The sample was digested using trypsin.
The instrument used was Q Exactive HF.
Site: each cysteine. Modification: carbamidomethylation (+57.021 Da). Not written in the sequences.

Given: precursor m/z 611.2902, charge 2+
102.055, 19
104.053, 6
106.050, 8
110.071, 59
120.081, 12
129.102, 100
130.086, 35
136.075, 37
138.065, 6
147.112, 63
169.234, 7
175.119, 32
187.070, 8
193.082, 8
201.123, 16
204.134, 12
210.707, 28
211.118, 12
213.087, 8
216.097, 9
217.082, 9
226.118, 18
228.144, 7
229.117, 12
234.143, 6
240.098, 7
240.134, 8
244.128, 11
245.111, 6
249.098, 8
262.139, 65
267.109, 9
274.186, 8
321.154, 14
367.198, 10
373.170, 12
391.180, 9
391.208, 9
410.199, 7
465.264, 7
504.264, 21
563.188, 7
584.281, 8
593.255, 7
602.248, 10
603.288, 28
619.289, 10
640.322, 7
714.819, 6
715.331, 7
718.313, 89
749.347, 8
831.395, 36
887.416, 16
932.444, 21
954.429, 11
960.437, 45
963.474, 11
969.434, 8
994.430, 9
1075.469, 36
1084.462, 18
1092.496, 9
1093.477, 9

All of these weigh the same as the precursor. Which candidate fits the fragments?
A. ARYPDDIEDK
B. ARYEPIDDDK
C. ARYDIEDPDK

Answer: A, ARYPDDIEDK.

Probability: 99%
Fragment annotation: 129.102 is y1-H2O, 718.313 is b6, 262.139 is y2, 147.112 is y1, 960.437 is b8, 136.075 is imm. Y, 831.395 is b7, 1075.469 is b9, 130.086 is y1-NH3, 603.288 is b5, 504.264 is y4, 932.444 is a8, 102.055 is imm. E, 201.123 is internal DI-CO, 373.170 is y3-H2O, 229.117 is internal DI, 211.118 is b2-NH3, 244.128 is y2-H2O, 619.289 is y5, 994.430 is y8, 391.180 is y3, 391.208 is b3, 213.087 is internal PD, 228.144 is b2, 245.111 is y2-NH3